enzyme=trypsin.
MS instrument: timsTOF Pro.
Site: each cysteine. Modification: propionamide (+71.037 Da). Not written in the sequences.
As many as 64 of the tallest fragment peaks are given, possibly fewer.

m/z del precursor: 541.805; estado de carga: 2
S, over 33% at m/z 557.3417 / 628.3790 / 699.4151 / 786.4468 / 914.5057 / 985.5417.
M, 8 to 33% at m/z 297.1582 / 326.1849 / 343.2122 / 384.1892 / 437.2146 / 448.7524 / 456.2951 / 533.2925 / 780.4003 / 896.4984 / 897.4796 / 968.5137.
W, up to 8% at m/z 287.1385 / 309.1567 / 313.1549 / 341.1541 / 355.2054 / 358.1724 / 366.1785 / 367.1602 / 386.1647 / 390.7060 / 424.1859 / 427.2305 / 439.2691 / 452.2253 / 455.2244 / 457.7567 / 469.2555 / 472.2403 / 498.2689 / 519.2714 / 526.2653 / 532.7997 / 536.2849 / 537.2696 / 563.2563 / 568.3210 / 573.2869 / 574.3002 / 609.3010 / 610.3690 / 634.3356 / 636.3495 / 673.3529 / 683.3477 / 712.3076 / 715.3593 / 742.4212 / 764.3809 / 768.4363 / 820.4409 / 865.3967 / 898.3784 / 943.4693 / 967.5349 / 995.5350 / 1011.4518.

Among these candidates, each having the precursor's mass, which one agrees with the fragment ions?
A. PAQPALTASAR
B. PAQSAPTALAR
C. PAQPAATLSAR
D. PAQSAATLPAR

Option D, PAQSAATLPAR. How many b and y ions match? 5 for A, 9 for B, 6 for C and 13 for D.

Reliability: 0.99
Matched peaks:
| m/z | ion |
|---|---|
| 297.1582 | b3 |
| 326.1849 | y3-NH3 |
| 343.2122 | y3 |
| 358.1724 | int(AQSA) |
| 366.1785 | b4-H2O |
| 367.1602 | b4-NH3 |
| 384.1892 | b4 |
| 427.2305 | a5 |
| 437.2146 | b5-H2O |
| 439.2691 | y4-NH3 |
| 448.7524 | y9-H2O++ |
| 455.2244 | b5 |
| 456.2951 | y4 |
| 457.7567 | y9++ |
| 498.2689 | a6 |
| 526.2653 | b6 |
| 532.7997 | precursor-H2O++ |
| 533.2925 | precursor-NH3++ |
| 557.3417 | y5 |
| 609.3010 | b7-H2O |
| 610.3690 | y6-H2O |
| 628.3790 | y6 |
| 699.4151 | y7 |
| 768.4363 | y8-H2O |
| 786.4468 | y8 |
| 896.4984 | y9-H2O |
| 897.4796 | y9-NH3 |
| 914.5057 | y9 |
| 967.5349 | y10-H2O |
| 968.5137 | y10-NH3 |
| 985.5417 | y10 |